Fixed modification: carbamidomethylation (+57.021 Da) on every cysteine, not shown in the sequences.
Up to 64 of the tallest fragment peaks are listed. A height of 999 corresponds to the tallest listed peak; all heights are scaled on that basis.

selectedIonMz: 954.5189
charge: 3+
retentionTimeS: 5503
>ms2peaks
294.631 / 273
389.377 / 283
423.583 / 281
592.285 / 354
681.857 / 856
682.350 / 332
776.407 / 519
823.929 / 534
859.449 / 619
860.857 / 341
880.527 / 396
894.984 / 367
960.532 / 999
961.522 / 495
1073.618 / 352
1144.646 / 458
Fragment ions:
y5: 592.29
b14^2: 681.86
y7: 776.41
b17^2: 823.93
b18^2: 859.45
b8: 880.53
b19^2: 894.98
y9: 960.53
y10: 1073.62
y11: 1144.65
Sequence: RPGETLLIHSGSGGVGQAAIAIALSLGCR
Estimated confidence: high
Other contenders: none in contention
Modified residues: only the fixed ones
Elemental formula: C122H209N39O38S
Theoretical neutral mass: 2860.5341 Da
Matched intensity: 73%
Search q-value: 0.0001
Protein: Fatty acid synthase (FASN, P49327)
Position in protein: 1666-1694
Neutral mass: 2860.535 Da
Residues whose order the peaks leave open: R1-I8, H9-G14, V15-Q17, A21-I22, A23-L24, S25-R29

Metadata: Sample source (organism): Homo sapiens. The sample: strain: SGBS; material: differentiating adipocytes (cells); treatment: adipogenic differentiation; extract: acetyl-lysine immunoaffinity enriched peptides. The protein sample was treated with trypsin for digestion. The data come from Q Exactive HF.